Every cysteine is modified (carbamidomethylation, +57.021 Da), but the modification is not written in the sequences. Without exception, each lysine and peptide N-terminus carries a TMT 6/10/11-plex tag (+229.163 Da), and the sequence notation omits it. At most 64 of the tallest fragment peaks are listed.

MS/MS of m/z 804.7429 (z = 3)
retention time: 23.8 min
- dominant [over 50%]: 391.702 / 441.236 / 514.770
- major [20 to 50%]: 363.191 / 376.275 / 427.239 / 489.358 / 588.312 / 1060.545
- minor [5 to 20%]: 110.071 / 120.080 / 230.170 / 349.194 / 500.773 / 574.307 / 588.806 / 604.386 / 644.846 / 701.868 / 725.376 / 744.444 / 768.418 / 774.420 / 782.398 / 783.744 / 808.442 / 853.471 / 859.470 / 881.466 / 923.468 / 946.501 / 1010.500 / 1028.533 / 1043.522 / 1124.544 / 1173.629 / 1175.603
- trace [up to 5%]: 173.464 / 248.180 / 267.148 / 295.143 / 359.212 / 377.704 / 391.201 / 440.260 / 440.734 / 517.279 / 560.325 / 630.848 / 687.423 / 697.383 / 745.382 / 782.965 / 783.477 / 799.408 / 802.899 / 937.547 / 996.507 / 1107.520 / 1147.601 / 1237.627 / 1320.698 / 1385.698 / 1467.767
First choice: ETGAHGVFFLNSN(+0.98)GM(+15.99)DIK, probability 0.99
Modifications: deamidation on N13 and oxidation on M15 | Formula: C101[13C]8H168N24[15N]2O33S | Backbone bonds with an ion: 15 of 17
What each peak is: immonium H (110.071), immonium F (120.080), whole tag (230.170), int. FF-CO (267.148), int. FF (295.143), b1+ (359.212), b5++ (363.191), y1+ (376.275), b6++ (391.702), b7++ (441.236), y2+ (489.358), b8++ (514.770), b3+ (517.279), a4+ (560.325), b4+ (588.312), y3+ (604.386), b10++ (644.846), y4-CH4SO+ (687.423), a5+ (697.383), b11++ (701.868), b5+ (725.376), y5-CH4SO+ (744.444), b12++ (745.382), b6+ (782.398), b13++ (802.899), y5+ (808.442), a7+ (853.471), y6-CH4SO+ (859.470), b7+ (881.466), y6+ (923.468), y7-CH4SO+ (946.501), y7+ (1010.500), b8+ (1028.533), y8-CH4SO+ (1060.545), y8-NH3+ (1107.520), y8+ (1124.544), a9+ (1147.601), y9-CH4SO+ (1173.629), b9+ (1175.603), y9+ (1237.627), y10-CH4SO+ (1320.698), b11-NH3+ (1385.698), y11-CH4SO+ (1467.767)

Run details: Biological source: Thermochaetoides thermophila. Sample conditions: strain: CGMCC 3.17990; material: mycelium; medium: CCM medium; time: 3 days growth; temperature: 30, 50 and 55 °C mixed in one TMT set; fraction: 18. Enzymatic digestion was performed using trypsin. Fragment spectra were generated by HCD and measured on Q Exactive Plus.